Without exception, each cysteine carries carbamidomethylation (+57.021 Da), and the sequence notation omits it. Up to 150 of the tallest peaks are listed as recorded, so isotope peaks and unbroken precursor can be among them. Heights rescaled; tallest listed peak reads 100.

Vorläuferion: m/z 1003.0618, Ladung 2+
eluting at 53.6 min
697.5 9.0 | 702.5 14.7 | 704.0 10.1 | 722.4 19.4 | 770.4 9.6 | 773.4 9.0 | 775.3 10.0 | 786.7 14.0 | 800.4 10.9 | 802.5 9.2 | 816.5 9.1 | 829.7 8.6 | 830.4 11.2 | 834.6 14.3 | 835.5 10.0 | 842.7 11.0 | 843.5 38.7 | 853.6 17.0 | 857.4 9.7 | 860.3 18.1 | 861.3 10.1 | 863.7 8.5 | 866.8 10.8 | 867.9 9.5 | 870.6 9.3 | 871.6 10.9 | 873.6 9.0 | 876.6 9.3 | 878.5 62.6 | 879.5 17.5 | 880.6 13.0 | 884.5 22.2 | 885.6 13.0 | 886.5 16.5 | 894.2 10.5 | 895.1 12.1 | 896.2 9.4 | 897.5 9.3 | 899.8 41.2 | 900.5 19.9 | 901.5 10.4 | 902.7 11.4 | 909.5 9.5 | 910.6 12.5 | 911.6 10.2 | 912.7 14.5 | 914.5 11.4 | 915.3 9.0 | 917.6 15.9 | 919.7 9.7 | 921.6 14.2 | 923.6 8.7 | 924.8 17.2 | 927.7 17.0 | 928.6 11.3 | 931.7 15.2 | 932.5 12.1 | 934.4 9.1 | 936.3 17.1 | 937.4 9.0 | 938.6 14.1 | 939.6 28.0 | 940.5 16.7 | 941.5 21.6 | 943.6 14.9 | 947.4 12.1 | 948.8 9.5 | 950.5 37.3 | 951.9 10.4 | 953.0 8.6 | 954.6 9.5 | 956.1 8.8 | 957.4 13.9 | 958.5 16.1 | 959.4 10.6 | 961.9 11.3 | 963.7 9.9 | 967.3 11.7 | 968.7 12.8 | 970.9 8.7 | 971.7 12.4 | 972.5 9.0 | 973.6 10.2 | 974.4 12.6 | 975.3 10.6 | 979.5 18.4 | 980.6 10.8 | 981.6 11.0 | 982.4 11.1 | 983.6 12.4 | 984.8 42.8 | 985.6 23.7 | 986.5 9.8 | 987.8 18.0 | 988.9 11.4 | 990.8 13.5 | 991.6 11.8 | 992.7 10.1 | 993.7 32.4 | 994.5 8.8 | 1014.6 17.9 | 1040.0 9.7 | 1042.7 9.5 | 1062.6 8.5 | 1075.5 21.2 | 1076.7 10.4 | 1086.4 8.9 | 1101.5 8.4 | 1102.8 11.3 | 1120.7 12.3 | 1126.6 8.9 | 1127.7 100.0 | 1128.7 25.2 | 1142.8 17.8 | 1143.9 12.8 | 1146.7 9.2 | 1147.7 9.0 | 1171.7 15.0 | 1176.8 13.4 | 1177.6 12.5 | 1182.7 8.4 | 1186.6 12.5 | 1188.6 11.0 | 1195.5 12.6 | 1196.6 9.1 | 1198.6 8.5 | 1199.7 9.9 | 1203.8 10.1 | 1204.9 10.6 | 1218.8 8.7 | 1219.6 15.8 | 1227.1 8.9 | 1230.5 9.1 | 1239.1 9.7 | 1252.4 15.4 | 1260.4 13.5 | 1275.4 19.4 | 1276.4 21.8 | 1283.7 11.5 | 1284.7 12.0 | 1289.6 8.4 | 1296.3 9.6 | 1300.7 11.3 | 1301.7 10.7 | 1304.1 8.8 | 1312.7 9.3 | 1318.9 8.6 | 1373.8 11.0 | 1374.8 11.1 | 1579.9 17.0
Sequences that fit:
1. IQLAPAVHLALPTCSLLTS - high
Modifications: only the fixed ones; Precursor mass error: +0.6 ppm; Intensity explained: 19%; Neutral mass: 2004.109 Da
Peaks accounted for: b11 = 1127.7; y8 = 878.5; b16²⁺ = 843.5; b18²⁺ = 950.5; precursor-H2O²⁺ = 993.7; b11 13C = 1128.7; b10 = 1014.6; y8 13C = 879.5; y15 = 1579.9; b9 = 943.6; b8 = 830.4; y12 = 1312.7; a8 = 802.5; y10 = 1062.6

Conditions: Recorded for this sample: run type: standard; material: synthetic tryptic peptide pool. Peptides were fragmented with CID and the spectra were recorded on Orbitrap Fusion ETD. Fragments were measured at unit resolution, so match them within 0.5 m/z. Material: synthetic peptides.